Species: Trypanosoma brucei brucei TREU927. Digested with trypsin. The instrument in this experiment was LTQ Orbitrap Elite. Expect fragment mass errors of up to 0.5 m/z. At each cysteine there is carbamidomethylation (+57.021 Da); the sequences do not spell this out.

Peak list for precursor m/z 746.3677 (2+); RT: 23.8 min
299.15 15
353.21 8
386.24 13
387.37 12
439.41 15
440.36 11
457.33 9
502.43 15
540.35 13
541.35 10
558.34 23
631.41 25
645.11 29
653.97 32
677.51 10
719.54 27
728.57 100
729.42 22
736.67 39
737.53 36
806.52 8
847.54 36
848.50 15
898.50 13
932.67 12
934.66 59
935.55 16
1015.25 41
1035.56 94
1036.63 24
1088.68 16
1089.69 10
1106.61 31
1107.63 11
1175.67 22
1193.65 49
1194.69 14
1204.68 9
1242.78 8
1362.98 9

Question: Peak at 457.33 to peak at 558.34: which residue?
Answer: With a residue mass of 101.05, threonine (T) matches the gap of 101.01.

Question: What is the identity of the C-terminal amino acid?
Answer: Arginine, i.e. R.

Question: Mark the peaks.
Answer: {"y3 +VLR": 387.37, "y4 +D": 502.43, "y5 +E": 631.41, "y7 +TD": 847.54, "y8 +S": 934.66, "y9 +T": 1035.56, "y10 +A": 1106.61, "y11 +S": 1193.65, "y12(2+) +I": 653.97, "b3 +ANI": 299.15, "b4 +S": 386.24, "b5 +A": 457.33, "b6 +T": 558.34, "b12": 1204.68, "y11-H2O": 1175.67, "y12-H2O(2+)": 645.11, "b5-H2O": 439.41, "b6-H2O": 540.35, "y7+i": 848.50, "y8+i": 935.55, "y9+i": 1036.63, "y10+i": 1107.63, "y11+i": 1194.69}

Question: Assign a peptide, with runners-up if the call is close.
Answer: ANISATSTDEDVLR (prob. 0.99)